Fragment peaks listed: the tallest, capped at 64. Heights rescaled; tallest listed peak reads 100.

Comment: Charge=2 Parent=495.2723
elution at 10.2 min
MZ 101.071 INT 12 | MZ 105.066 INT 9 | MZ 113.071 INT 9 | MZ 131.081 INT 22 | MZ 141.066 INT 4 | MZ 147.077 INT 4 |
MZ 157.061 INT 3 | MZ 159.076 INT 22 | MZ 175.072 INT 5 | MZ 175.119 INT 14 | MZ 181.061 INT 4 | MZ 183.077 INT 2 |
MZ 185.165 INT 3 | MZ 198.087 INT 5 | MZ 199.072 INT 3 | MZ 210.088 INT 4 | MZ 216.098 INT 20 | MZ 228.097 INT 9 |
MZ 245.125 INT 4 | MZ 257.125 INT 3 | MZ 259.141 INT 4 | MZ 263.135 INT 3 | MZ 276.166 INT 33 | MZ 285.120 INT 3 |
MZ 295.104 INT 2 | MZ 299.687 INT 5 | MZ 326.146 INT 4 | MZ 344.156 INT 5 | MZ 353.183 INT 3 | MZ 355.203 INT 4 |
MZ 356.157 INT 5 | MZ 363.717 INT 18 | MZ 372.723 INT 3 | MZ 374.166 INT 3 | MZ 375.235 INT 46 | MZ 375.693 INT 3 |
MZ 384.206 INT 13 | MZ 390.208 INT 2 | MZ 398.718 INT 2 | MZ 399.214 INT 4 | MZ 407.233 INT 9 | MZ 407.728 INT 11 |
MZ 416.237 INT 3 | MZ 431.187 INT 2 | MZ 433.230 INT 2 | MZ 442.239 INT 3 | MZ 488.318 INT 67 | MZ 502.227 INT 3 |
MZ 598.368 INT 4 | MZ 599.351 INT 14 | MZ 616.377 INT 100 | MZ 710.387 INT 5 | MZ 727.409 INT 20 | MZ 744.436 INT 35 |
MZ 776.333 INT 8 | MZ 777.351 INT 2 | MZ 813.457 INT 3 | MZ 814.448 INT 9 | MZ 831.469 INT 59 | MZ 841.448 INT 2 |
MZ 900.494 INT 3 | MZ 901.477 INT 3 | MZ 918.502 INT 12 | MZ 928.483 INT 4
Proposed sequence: ASSQQLVTR
How sure: 0.99
PTMs: none; Elemental formula: C40H72N14O15; Calculated mass: 988.5302 Da; Precursor mass error: -0.1 ppm; Protein: Small ribosomal subunit protein uS4 (rpsD, B2UNG3); Position in protein: 146-154; Taxon: Akkermansia muciniphila
Explained peaks:
616.38  y5+
488.32  y4+
831.47  y7+
375.24  y3+
744.44  y6+
276.17  y2+
159.08  b2+
131.08  a2+
216.10  internal SQ
727.41  y6-NH3+
363.72  y6-H2O++
599.35  y5-NH3+
175.12  y1+
101.07  immonium Q
918.50  y8+
407.73  y7-NH3++
228.10  b3-H2O+
407.23  y7-H2O++
814.45  y7-NH3+
344.16  internal SQQ
299.69  y5-H2O++
198.09  internal SQ-H2O
175.07  internal SS
356.16  b4-H2O+
326.15  internal SQQ-H2O
141.07  b2-H2O+
259.14  y2-NH3+
147.08  internal SS-CO
598.37  y5-H2O+
416.24  y7++
900.49  y8-H2O+
502.23  b5+
257.13  internal QQ
157.06  internal SS-H2O
901.48  y8-NH3+
813.46  y7-H2O+
372.72  y6++
374.17  b4+
431.19  internal SSQQ

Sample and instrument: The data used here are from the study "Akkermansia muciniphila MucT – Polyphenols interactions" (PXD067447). Species: Akkermansia muciniphila ATCC BAA-835. Recorded for this sample: strain: MucT (ATCC BAA-835); material: cells; medium: basal medium; treatment: vehicle control; time: 12 h. The digestion used trypsin. Mass spectrometer: Orbitrap Exploris 480. Fragmentation method: HCD.